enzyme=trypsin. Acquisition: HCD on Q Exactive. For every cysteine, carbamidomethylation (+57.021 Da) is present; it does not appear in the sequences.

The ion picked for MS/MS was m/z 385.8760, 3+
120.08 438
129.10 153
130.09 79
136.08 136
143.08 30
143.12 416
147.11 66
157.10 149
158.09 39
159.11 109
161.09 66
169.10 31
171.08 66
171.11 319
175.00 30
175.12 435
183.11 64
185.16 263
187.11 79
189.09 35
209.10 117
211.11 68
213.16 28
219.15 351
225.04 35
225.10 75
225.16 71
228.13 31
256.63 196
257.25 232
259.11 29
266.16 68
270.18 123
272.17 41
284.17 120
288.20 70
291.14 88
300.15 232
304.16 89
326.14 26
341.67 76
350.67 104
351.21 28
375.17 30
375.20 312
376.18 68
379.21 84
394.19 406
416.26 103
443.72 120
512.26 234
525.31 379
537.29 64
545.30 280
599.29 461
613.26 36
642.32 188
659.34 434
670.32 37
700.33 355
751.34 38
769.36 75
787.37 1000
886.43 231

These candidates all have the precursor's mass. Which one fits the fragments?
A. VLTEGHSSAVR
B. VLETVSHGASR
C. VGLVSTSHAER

The answer is C, VGLVSTSHAER.

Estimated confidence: 0.99
Fragment ions: 787.37 = y7 | 599.29 = y5 | 175.12 = y1 | 143.12 = int GL-CO | 394.19 = y7++ | 700.33 = y6 | 171.11 = int GL | 375.20 = y3 | 185.16 = int LV-CO | 512.26 = y4 | 300.15 = y5++ | 886.43 = y8 | 256.63 = y4++ | 129.10 = a2 | 157.10 = b2 | 270.18 = b3 | 443.72 = y8++ | 209.10 = int HA | 159.11 = int VS-CO | 350.67 = y6++ | 304.16 = y2 | 291.14 = y5-H2O++ | 187.11 = int VS | 341.67 = y6-H2O++ | 769.36 = y7-H2O | 225.10 = int SH | 171.08 = int ST-H2O | 161.09 = int ST-CO | 158.09 = y1-NH3 | 189.09 = int ST | 169.10 = int VS-H2O | 213.16 = int LV | 326.14 = int TSH